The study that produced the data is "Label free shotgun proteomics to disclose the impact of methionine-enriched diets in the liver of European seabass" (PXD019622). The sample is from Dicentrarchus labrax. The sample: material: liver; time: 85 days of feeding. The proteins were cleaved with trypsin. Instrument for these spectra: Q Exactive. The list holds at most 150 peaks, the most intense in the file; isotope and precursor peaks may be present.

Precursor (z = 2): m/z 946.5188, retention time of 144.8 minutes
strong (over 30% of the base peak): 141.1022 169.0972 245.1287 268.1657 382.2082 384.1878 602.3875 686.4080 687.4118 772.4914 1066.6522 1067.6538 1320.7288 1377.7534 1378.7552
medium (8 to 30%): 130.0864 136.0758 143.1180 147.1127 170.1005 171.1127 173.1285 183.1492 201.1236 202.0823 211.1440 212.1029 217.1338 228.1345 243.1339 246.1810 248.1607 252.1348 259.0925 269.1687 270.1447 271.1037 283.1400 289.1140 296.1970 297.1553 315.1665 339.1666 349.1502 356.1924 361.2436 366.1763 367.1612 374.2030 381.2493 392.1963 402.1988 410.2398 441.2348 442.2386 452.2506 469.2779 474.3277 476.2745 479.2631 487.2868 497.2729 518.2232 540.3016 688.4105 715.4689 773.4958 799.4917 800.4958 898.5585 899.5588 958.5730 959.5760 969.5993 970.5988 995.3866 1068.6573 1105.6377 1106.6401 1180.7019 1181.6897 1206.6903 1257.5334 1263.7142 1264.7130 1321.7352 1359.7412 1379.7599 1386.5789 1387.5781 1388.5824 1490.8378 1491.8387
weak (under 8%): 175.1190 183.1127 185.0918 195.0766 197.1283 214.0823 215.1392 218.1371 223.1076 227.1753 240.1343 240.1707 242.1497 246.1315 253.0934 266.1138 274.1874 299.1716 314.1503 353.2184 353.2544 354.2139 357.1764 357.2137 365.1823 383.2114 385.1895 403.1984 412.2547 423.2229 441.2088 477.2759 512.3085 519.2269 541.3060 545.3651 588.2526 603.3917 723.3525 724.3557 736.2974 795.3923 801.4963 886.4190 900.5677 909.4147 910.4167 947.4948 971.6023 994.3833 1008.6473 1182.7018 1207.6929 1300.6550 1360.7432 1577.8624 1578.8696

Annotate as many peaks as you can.
147.11: y(1) +K
248.16: y(2) +T
361.24: y(3) +L
474.33: y(4) +L
545.37: y(5) +A
602.39: y(6) +G
715.47: y(7) +L
772.49: y(8) +G
958.57: y(9) +W
1105.64: y(10) +F
1206.69: y(11) +T
1263.71: y(12) +G
1320.73: y(13) +G
1377.75: y(14) +G
1490.84: y(15) +I
1577.86: y(16) +S
171.11: b(2) +IG
228.13: b(3) +G
315.17: b(4) +S
402.20: b(5) +S
130.09: y(1)-NH3
1359.74: y(14)-H2O
297.16: b(4)-H2O
384.19: b(5)-H2O
497.27: b(6)-H2O
143.12: a(2)
374.20: a(5)
202.08: int. GGS
242.15: int. LGA
289.11: int. GGSS
299.17: int. GLGA
385.19: b(5)-H2O 13C
403.20: b(5) 13C
603.39: y(6) 13C
773.50: y(8) 13C
959.58: y(9) 13C
1106.64: y(10) 13C
1207.69: y(11) 13C
1264.71: y(12) 13C
1321.74: y(13) 13C
1360.74: y(14)-H2O 13C
1378.76: y(14) 13C
1379.76: y(14) 13C2
1491.84: y(15) 13C
1578.87: y(16) 13C

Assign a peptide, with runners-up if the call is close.
IGGSSIGGGTFWGLGALLTK
Probability: 99%
Next best: none close

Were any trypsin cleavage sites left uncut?
No.

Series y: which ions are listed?
y1, y2, y3, y4, y5, y6, y7, y8, y9, y10, y11, y12, y13, y14, y15 and y16.